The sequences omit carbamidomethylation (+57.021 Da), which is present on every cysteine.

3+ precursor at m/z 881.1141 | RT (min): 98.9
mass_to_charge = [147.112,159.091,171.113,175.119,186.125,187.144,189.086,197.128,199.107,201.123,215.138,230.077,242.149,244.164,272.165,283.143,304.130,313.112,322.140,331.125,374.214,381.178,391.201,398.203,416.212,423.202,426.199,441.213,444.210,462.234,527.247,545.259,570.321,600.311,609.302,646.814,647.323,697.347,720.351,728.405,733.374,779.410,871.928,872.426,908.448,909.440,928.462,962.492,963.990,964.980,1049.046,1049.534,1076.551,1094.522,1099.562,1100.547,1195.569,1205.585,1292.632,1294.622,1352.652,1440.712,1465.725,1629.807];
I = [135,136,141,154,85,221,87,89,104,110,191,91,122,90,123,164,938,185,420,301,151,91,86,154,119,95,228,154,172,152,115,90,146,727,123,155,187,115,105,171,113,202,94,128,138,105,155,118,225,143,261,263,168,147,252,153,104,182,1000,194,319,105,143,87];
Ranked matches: {"GGN[+0.9840]TLTGLALNYIFENSFKPEAGAR": 0.95}
Formula: C118H181N31O38 | Theoretical neutral mass: 2640.3184 Da | Precursor mass error: +0.8 ppm | Share of listed intensity explained: 56% | Bond coverage: 17 of 24 | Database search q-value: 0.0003 | Source protein: Collagen alpha-1(XIV) chain (COL14A1, E1BA17) | Location: 240-264 | Organism: Bos taurus | Precursor neutral mass: 2640.320 Da | Order not fixed by the main ion series: G2-N3, G7-L8, N11-Y12, S17-F18, P20-E21, A22-A24
Assigned peaks: {"175.119": "y(1)", "374.214": "y(4)", "600.311": "y(6)", "728.405": "y(7)", "962.492": "y(9)", "1076.551": "y(10)", "1205.585": "y(11)", "1352.652": "y(12)", "1465.725": "y(13)", "733.374": "y(13)++", "871.928": "y(15)++", "928.462": "y(16)++", "963.990": "y(17)++", "1049.046": "y(19)++", "1099.562": "y(20)++", "1292.632": "y(24)++", "230.077": "b(3)", "331.125": "b(4)", "444.210": "b(5)", "545.259": "b(6)", "313.112": "b(4)-H2O", "426.199": "b(5)-H2O", "527.247": "b(6)-H2O", "697.347": "b(8)-H2O", "416.212": "a(5)", "171.113": "GL internal", "187.144": "TL-CO internal", "197.128": "TL-H2O internal", "215.138": "TL internal", "242.149": "GLA internal", "462.234": "ALNY internal", "872.426": "y(15)++ isotope"}

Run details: The sample under study is from Bos taurus. Sample details: material: anterior pituitary; time: 21 weeks of age. Protein digestion was performed with trypsin. Setup: Q Exactive HF, HCD.